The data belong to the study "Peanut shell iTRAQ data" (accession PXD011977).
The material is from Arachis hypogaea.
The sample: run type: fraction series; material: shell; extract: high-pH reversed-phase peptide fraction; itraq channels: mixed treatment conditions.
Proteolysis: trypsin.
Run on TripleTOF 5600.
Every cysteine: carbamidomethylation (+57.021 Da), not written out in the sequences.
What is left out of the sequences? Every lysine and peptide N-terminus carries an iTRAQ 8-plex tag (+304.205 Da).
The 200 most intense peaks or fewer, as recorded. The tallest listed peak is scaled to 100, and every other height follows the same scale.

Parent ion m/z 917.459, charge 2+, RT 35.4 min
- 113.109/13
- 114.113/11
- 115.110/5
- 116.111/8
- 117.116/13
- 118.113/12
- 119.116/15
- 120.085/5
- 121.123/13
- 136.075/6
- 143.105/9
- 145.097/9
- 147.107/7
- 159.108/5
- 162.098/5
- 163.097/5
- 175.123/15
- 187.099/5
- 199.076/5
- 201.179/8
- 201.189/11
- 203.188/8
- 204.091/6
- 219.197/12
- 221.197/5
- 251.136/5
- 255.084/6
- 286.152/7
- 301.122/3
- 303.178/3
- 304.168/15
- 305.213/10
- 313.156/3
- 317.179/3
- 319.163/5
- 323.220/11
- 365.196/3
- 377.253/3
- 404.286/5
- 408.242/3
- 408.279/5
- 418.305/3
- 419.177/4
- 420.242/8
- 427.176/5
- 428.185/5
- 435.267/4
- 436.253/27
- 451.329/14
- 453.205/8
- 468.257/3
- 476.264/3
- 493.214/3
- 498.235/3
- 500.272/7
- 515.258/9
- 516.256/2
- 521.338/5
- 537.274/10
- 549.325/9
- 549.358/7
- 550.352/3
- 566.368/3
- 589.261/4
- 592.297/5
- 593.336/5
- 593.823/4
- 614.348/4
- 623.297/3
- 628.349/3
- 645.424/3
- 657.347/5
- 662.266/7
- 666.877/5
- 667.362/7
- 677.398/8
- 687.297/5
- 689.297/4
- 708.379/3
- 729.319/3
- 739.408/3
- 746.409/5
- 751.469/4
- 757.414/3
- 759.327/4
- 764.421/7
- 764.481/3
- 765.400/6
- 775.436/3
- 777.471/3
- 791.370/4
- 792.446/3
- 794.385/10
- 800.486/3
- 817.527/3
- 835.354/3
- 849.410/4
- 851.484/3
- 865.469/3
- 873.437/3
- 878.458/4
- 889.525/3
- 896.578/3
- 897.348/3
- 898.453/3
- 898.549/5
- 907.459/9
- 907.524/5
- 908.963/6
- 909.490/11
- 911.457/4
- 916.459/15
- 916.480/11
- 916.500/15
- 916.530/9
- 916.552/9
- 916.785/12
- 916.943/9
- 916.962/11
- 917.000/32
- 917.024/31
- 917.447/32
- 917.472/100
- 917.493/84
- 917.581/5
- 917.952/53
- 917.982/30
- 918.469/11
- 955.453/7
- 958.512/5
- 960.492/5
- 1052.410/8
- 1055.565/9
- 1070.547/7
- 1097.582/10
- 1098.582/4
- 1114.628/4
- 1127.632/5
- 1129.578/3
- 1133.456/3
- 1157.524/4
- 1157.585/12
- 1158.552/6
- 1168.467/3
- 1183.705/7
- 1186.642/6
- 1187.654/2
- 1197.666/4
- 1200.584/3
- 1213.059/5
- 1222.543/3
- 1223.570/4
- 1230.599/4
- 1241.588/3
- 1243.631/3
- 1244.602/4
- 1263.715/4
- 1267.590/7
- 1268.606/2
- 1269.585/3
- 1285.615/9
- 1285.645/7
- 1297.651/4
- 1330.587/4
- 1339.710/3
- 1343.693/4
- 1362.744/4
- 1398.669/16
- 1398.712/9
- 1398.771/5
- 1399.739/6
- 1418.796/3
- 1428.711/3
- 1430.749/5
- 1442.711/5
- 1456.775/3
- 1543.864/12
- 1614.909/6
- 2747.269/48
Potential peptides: {"MLQSYLGAESFQR": "near certain, 99%"}
PTMs: only the fixed ones; Chemical formula: C74[13C]7H128N21[15N]O24S; Calculated mass: 1832.9398 Da; Matched intensity: 28%; Measured neutral mass: 1832.903 Da; Residues the ladder does not order: A8-E9, S10-F11
Labelled peaks: 113.109 is reporter ion, 114.113 is reporter ion, 115.110 is reporter ion, 116.111 is reporter ion, 117.116 is reporter ion, 118.113 is reporter ion, 119.116 is reporter ion, 121.123 is reporter ion, 136.075 is Imm-Y, 175.123 is y1, 286.152 is y2-NH3, 303.178 is y2, 305.213 is whole tag, 408.242 is a1, 436.253 is b1, 521.338 is a2, 537.274 is y4, 549.325 is b2, 677.398 is b3, 746.409 is b4-H2O, 764.421 is b4, 794.385 is y7, 907.459 is y8, 908.963 is p-NH3^2, 909.490 is b5-H2O, 917.472 is p^2, 1070.547 is y9, 1097.582 is b7, 1098.582 is b7 M+1, 1157.585 is y10, 1267.590 is y11-H2O, 1268.606 is y11-H2O M+1, 1285.615 is y11, 1297.651 is b9, 1398.712 is y12, 1399.739 is y12 M+1